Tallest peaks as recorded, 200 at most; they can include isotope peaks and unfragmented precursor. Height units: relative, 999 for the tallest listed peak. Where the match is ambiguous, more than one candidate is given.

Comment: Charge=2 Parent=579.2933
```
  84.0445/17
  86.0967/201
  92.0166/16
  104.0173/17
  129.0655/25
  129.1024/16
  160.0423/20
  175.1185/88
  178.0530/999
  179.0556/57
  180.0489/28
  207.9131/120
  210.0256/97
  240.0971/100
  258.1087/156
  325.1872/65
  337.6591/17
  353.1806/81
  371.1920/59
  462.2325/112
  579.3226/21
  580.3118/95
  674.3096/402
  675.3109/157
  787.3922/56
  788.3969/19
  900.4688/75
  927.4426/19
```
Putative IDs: {"EQIIPDTADR": "99%"}
Mods: none
Chemical formula: C48H80N14O19
Theoretical neutral mass: 1156.5724 Da
Precursor error: -0.3 ppm
Protein's organism: Amycolatopsis mediterranei
Peak identities: 84.04 E-H2O immonium, 86.10 L/I immonium, 175.12 y1, 240.10 b2-H2O, 258.11 b2, 337.66 y6^2, 353.18 b3-H2O, 371.19 b3, 462.23 y4, 674.31 y6, 675.31 y6 iso1, 787.39 y7, 788.40 y7 iso1, 900.47 y8

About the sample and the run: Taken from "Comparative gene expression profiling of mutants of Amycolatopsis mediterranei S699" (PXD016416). The origin of the sample is Amycolatopsis mediterranei S699. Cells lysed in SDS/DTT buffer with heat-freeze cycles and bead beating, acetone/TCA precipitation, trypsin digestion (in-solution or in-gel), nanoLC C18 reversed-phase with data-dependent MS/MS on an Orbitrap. The sample: material: cells. Digestion was done with trypsin. Recorded on Q Exactive.